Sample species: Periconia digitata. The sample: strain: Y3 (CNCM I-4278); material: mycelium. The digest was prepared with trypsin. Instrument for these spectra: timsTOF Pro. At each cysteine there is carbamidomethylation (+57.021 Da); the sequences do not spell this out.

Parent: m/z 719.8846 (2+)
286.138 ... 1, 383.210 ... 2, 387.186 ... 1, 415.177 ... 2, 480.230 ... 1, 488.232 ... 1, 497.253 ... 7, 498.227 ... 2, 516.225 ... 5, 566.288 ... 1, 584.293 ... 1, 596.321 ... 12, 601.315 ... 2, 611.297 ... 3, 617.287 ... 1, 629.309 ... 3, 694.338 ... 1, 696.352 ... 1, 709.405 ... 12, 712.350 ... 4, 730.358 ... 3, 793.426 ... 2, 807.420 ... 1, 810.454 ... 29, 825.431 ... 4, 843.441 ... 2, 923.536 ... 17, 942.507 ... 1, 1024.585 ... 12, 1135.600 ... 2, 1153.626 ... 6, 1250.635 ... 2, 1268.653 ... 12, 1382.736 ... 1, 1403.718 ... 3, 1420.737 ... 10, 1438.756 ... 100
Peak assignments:
286.138: b3
383.210: y3
387.186: a4
415.177: b4
480.230: y4-NH3
488.232: a5
497.253: y4
516.225: b5
596.321: y5
601.315: a6
611.297: b6-H2O
629.309: b6
709.405: y6
712.350: b7-H2O
730.358: b7
793.426: y7-NH3
810.454: y7
825.431: b8-H2O
843.441: b8
923.536: y8
942.507: b9
1024.585: y9
1135.600: y10-H2O
1153.626: y10
1250.635: y11-H2O
1268.653: y11
1438.756: parent
Plausible peptides:
1. GLDETLTLVNHAR (very strong, 99%)
Chemical formula: C61H103N19O21
Calculated mass: 1437.7576 Da
Error: -2.0 ppm
Share of listed intensity explained: 91%
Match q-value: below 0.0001
Source protein: Putative peptidase domain-containing protein (PDIGIT_LOCUS2863, A0A9W4U5V0)
Position in protein: 70-82
Neutral mass: 1437.755 Da